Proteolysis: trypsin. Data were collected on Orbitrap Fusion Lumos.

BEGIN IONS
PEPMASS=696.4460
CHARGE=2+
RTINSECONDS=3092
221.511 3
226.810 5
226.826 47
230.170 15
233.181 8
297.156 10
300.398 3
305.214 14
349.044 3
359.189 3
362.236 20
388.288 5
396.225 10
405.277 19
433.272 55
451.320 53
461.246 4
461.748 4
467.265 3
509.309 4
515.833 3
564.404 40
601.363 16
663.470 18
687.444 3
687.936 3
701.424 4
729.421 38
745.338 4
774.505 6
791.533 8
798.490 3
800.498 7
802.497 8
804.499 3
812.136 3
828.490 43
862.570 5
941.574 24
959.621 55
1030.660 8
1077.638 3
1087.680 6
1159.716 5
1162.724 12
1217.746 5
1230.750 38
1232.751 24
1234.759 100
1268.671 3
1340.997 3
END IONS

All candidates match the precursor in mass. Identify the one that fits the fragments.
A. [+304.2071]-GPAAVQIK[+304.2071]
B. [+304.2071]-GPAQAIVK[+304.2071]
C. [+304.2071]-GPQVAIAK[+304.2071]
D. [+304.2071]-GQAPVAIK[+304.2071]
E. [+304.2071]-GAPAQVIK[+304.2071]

E

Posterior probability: 99%
Annotated peaks: int. PAQ at 297.156 | whole tag at 305.214 | b(1) at 362.236 | int. PAQV at 396.225 | a(2) at 405.277 | b(2) at 433.272 | y(1) at 451.320 | int. PAQVI at 509.309 | y(7)^2+ at 515.833 | y(2) at 564.404 | b(4) at 601.363 | y(3) at 663.470 | p-18^2+ at 687.444 | p-17^2+ at 687.936 | a(5) at 701.424 | b(5) at 729.421 | y(4)-17 at 774.505 | y(4) at 791.533 | a(6) at 800.498 | b(6) at 828.490 | y(5) at 862.570 | b(7) at 941.574 | y(6) at 959.621 | y(7) at 1030.660